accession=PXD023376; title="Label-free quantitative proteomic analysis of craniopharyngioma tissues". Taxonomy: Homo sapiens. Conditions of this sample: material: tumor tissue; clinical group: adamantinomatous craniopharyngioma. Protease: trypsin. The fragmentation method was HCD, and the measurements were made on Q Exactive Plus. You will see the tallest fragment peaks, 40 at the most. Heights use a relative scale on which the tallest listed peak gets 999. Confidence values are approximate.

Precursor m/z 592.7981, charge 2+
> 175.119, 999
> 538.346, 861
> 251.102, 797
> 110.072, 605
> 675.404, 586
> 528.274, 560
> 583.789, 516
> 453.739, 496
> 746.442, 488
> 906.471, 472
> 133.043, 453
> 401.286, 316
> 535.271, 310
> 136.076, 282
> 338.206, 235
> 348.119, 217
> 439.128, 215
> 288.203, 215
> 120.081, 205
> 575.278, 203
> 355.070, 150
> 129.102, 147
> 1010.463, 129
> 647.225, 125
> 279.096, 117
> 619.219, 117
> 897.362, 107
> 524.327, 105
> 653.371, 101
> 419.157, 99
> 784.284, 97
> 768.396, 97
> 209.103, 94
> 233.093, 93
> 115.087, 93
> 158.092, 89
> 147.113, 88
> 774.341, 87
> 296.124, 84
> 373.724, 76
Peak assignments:
- 175.119: y1
- 524.327: y4
- 653.371: y5
- 768.396: y6
- 528.274: y8++
- 774.341: b6
- 1010.463: b8
- 158.092: y1-NH3
- 233.093: a2
- 583.789: prec-H2O++
- 110.072: immonium H
Proposed sequence: EMRDELHVR
Probability correct: 0.99
Elemental formula: C48H81N17O16S | Taxon: Homo sapiens | Order not fixed by the main ion series: M2-R3, H7-V8
Probable co-eluting peptide: DYC[+57.0215]AHHLIR, 2+, precursor 592.78. Ions: b2 279.096, y2 288.203, y3 401.286, b3 439.128, y4 538.346, b5 647.225, y5 675.404, y6 746.442, b6 784.284, b7 897.362, y7 906.471